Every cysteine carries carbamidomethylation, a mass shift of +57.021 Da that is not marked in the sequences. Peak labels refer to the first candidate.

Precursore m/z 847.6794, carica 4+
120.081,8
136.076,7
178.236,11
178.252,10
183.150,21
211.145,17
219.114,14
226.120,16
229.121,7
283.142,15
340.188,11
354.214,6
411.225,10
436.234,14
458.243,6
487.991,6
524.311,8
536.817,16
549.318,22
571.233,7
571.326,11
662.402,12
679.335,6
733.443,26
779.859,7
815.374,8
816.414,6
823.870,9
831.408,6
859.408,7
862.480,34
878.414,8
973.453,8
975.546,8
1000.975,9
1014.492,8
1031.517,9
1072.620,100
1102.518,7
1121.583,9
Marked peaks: y4 436.234, y5 +I 549.318, y6 +I 662.402, y7 +A 733.443, y8 +E 862.480, y10 +PI 1072.620, y10^2 536.817, b2 +FA 219.114, b5 +APA 458.243, internal PI-28 183.150, internal PI 211.145, internal PQ 226.120, internal PAN 283.142, internal PIE 340.188, internal PIEA 411.225, internal PIEAI 524.311, internal PANQC 571.233, immonium F 120.081
Match: FAAPANQCPIIHPDWESPQGVPIEAIIFGGR
Probability: 90%
Chemical formula: C155H231N41O43S
Monoisotopic mass: 3386.6870 Da
Mass error: +0.4 ppm
Share of listed intensity explained: 67%
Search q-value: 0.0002
Observed mass: 3386.688 Da
Order not shown by the fragments: F1-A2, A3-A5, N6-V21, P22-I23, F28-R31

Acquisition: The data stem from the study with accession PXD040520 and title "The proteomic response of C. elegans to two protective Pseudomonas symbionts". Species of origin: Caenorhabditis elegans. The digesting enzyme was trypsin. Which instrument and fragmentation? Orbitrap Fusion Lumos and HCD.